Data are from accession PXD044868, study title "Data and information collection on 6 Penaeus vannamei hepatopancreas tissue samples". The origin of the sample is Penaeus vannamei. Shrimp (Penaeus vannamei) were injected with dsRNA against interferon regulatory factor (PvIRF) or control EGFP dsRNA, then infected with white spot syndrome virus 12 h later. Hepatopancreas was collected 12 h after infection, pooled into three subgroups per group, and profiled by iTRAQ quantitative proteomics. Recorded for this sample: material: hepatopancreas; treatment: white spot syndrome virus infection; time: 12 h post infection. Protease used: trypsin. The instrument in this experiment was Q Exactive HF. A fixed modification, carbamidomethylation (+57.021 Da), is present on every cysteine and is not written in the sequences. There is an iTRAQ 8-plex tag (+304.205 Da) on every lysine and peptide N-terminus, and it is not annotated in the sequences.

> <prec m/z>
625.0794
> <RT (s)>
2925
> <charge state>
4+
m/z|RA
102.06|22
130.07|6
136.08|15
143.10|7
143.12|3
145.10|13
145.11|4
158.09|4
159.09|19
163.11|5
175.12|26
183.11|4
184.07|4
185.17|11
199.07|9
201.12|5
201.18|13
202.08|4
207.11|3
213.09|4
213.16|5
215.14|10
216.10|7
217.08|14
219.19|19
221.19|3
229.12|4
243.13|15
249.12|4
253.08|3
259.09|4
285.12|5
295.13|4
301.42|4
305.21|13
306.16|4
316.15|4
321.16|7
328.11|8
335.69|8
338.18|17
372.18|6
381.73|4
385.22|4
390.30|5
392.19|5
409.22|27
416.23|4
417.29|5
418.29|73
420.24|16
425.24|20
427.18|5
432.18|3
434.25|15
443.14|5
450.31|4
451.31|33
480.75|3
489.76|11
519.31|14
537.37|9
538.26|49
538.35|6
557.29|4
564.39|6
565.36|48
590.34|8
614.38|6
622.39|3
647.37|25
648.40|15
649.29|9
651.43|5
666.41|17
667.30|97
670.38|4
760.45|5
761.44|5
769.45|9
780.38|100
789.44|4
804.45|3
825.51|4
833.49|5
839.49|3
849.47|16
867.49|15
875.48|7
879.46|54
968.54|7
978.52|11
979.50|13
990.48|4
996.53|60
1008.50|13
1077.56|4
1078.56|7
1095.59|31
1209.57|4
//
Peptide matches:
1) DVAGIDPDDVWNASSSLK (0.90)
Formula: C95[13C]14H173N27[15N]2O37 | Theoretical neutral mass: 2496.2958 Da | Mass error: -2.9 ppm | Explained intensity: 12% | Bond coverage: 10 of 17
Matched peaks:
  451.31 y1
  564.39 y2
  651.43 y3
  825.51 y5
  420.24 b1
  519.31 b2
  590.34 b3
  647.37 b4
  760.45 b5
  875.48 b6
  159.09 Imm-W
  305.21 whole tag